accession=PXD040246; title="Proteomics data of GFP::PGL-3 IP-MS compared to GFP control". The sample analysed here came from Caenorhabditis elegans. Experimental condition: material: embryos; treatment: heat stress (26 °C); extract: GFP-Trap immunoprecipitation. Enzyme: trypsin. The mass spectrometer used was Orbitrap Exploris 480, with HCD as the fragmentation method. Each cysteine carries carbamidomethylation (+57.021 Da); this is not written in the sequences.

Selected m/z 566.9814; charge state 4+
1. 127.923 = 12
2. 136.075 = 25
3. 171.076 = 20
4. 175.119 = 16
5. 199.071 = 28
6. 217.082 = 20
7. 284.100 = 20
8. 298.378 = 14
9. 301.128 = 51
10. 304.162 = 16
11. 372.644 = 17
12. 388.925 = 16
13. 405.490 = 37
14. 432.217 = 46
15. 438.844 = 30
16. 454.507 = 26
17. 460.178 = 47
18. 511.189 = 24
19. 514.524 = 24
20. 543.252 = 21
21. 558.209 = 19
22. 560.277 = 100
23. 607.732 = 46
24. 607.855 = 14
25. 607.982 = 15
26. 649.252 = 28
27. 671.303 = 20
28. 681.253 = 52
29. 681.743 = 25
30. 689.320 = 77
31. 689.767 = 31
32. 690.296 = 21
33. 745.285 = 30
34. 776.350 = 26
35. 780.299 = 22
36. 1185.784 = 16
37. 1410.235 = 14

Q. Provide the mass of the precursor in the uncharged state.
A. (m/z − 1.00728) × 4 = 2263.896 Da.

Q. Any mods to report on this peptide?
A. Yes, modified as follows: oxidation on M4 and oxidation on M10.

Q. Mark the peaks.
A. 175.119 is y1 +R, 304.162 is y2 +E, 432.217 is y3 +Q, 560.277 is y4 +Q, 689.320 is y5 +E, 776.350 is y6 +S, 301.128 is b2 +YH, 607.732 is b9^2, 405.490 is b9^3, 681.253 is b10^2 +M(+15.99), 454.507 is b10^3, 745.285 is b11^2 +Q, 543.252 is y4-NH3, 671.303 is y5-H2O, 199.071 is internal SE-H2O, 217.082 is internal SE, 136.075 is immonium Y

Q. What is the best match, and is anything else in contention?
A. YHHM(+15.99)QDRDDM(+15.99)QSEQQER, 0.99